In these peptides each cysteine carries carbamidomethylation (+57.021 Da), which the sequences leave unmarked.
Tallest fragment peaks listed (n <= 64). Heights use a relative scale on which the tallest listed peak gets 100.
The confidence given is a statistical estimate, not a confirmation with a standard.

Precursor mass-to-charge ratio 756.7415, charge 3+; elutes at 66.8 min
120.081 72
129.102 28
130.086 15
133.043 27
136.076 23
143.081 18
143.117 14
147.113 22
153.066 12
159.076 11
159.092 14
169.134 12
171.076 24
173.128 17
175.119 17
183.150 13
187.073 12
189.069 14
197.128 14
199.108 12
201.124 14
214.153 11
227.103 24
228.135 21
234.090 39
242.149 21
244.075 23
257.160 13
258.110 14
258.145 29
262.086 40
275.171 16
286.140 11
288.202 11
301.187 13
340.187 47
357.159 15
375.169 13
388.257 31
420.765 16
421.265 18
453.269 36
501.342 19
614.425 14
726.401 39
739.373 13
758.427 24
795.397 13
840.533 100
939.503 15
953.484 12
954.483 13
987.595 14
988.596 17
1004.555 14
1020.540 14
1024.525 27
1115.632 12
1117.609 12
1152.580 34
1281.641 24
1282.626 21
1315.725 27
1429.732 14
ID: CTIQVTHLAQEFPEIIIQK (99%)
Elemental formula: C102H166N26O30S | Monoisotopic mass: 2267.1984 Da | Precursor mass error: +1.9 ppm | Explained intensity: 67% | Bonds covered: 12 of 18 | Source protein: Platelet endothelial cell adhesion molecule (PECAM1, P16284) | Protein's organism: Homo sapiens | Measured neutral mass: 2267.203 Da | Order not shown by the fragments: C1-T2, Q4-L8, P13-E14
Peak labels: 147.11 y1 +K, 275.17 y2 +Q, 388.26 y3 +I, 501.34 y4 +I, 614.43 y5 +I, 840.53 y7 +PE, 420.77 y7^2, 987.60 y8 +F, 1315.73 y11 +AQE, 262.09 b2 +CT, 375.17 b3 +I, 953.48 b8, 1024.53 b9 +A, 1152.58 b10 +Q, 1281.64 b11 +E, 129.10 y1-H2O, 130.09 y1-NH3, 257.16 y2-H2O, 258.15 y2-NH3, 244.08 b2-H2O, 357.16 b3-H2O, 133.04 a1, 234.09 a2, 173.13 internal VT-CO, 199.11 internal PE-CO, 201.12 internal VT, 227.10 internal PE, 228.14 internal QV, 242.15 internal IQ, 258.11 internal QE, 340.19 internal PEI, 453.27 internal PEII, 120.08 imm. F, 954.48 b8+i, 988.60 y8+i

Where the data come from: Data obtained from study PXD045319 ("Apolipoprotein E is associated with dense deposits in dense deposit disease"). Derived from Homo sapiens. Recorded for this sample: material: laser-microdissected glomeruli (FFPE kidney biopsy). Digestion enzyme: trypsin.